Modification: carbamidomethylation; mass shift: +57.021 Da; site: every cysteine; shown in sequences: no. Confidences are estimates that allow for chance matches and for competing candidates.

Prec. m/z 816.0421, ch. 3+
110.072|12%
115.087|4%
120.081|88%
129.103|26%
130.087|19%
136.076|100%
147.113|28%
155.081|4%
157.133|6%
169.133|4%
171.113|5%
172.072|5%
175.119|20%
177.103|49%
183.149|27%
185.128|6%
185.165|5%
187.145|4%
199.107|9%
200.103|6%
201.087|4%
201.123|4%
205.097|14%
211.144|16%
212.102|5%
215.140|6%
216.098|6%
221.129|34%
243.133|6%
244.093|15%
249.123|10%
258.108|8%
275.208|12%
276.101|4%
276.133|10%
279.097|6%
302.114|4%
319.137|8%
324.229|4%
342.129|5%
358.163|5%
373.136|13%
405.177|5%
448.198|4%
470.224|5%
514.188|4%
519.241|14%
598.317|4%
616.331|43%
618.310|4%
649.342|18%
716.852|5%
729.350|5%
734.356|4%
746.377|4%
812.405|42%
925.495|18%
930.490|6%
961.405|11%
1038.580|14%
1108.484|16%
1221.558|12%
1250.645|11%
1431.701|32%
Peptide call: GFYDQEFQPILFDDDPEDKK
Conf.: 90%
Modifications: none
Formula: C112H156N24O38
Share of listed intensity explained: 63%
Cleavages seen: 8 of 19
Fragment ions:
y1 +K: 147.113
y2 +K: 275.208
y5 +PED: 616.331
y8 +DDD: 961.405
y9 +F: 1108.484
y10 +L: 1221.558
y12 +PI: 1431.701
b2 +GF: 205.097
y1-18: 129.103
y1-17: 130.087
y5-18: 598.317
a2: 177.103
internal PI-28: 183.149
internal PI: 211.144
internal DQ-28: 216.098
internal DQ: 244.093
internal QE: 258.108
internal FQ: 276.133
internal YD: 279.097
internal PIL: 324.229
internal DPE: 342.129
internal DQE: 373.136
internal QEF: 405.177
internal PEDK: 470.224
Imm-F: 120.081
Imm-Y: 136.076

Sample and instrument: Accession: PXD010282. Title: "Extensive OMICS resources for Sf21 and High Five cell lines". The study's record names Spodoptera frugiperda and Trichoplusia ni. Sample conditions: strain: Sf21; material: cells; extract: tryptic peptides, high pH reversed-phase prefractionated; method: MaxQuant Andromeda peak list, HCD FTMS. The protease here was trypsin. Peaks come from MaxQuant's processed lists, in which most multiply charged fragments are given as 1+.